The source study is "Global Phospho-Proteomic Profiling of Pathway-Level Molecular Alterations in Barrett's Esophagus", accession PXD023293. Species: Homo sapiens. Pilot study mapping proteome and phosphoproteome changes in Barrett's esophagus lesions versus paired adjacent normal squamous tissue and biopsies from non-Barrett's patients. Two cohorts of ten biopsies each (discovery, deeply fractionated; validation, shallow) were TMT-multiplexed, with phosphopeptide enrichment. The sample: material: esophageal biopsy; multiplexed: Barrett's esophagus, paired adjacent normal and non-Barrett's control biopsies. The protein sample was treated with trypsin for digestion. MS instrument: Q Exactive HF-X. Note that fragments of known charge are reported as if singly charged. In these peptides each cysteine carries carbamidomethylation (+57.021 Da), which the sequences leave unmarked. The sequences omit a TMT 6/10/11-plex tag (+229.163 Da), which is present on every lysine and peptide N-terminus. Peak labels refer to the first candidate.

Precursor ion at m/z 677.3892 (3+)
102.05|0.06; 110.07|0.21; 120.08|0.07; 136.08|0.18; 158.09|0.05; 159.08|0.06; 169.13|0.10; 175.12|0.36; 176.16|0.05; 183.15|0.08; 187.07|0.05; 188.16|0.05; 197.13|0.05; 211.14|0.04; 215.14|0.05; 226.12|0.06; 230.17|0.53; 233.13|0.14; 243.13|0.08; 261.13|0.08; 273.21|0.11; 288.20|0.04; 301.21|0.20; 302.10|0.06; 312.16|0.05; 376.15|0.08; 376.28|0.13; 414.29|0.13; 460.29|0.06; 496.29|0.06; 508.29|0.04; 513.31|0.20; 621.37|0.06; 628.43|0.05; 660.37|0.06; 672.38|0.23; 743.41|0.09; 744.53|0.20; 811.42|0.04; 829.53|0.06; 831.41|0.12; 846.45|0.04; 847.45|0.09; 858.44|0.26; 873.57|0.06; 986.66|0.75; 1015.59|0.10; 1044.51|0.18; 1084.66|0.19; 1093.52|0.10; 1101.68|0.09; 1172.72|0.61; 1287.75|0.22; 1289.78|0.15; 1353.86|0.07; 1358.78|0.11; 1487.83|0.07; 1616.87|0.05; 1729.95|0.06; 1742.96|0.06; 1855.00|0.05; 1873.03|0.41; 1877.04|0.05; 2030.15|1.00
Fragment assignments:
mz,ion
102.05,imm E
158.09,y1-NH3
159.08,internal-AN[Deamidated]-CO
175.12,y1
187.07,internal-AN[Deamidated]
215.14,internal-LE-CO
230.17,cleaved tag
243.13,internal-LE
273.21,a1
288.20,y2
301.21,b1
302.10,internal-N[Deamidated]AD
414.29,b2
628.43,y3-NH3
672.38,b4
743.41,b5
744.53,y4
858.44,b6
873.57,y5
986.66,y6
1044.51,b8
1084.66,y7-NH3
1101.68,y7
1172.72,y8
1287.75,y9
1358.78,y10
1487.83,y11
1616.87,y12
1729.95,y13
1742.96,b12
2030.15,prec
What it could be: {"ALEEAN[Deamidated]ADLEVKIR": "99%"}
PTMs: deamidation on N6
Mass error: -0.2 ppm
Neutral mass: 2029.146 Da
Order not fixed by the main ion series: V11-K12